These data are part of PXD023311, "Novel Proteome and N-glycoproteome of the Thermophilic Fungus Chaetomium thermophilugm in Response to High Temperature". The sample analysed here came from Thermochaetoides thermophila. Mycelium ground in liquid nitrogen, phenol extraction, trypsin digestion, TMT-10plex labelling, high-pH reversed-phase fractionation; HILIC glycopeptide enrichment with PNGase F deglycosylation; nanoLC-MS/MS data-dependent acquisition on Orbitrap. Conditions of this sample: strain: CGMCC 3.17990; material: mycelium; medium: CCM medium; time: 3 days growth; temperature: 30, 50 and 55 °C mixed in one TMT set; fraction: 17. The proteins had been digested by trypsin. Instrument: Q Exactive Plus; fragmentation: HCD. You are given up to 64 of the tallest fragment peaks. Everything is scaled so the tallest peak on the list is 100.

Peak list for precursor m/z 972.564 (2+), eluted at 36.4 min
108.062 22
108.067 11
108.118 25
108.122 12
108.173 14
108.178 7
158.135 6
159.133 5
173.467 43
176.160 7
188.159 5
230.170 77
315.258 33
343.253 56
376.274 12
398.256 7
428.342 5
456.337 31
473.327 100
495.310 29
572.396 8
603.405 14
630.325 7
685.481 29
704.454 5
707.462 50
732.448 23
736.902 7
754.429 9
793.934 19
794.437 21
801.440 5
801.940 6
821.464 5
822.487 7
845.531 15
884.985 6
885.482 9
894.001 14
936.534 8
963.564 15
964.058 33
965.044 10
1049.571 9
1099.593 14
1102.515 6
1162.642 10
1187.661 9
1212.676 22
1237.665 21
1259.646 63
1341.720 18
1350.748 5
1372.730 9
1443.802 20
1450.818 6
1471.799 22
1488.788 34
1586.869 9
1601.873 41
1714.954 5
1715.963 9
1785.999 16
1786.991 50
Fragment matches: y2 473.327, cleaved tag 230.170, b8 1259.646, b1 343.253, y11 1601.873, y10 1488.788, p-NH3++ 964.058, a1 315.258, b2 456.337, y4 685.481, b4 732.448, b10 1471.799, y8 1212.676, a10 1443.802, y9 1341.720, p-H2O++ 963.564, b5 845.531, b3 603.405, y7 1099.593, y1 376.274, b9 1372.730, y3 572.396, y6 936.534, y5 822.487, y11++ M+1 801.940, a4 704.454, y11++ 801.440, a2 428.342
Peptide candidates:
  (tmt)-IIFELYNDIVPK(tmt) with a sodium ion in place of a proton (+21.982 Da); the site is not settled, probability 0.90
Protein: peptidylprolyl isomerase (CTHT_0046150, G0S9J9); Protein's organism: Chaetomium thermophilum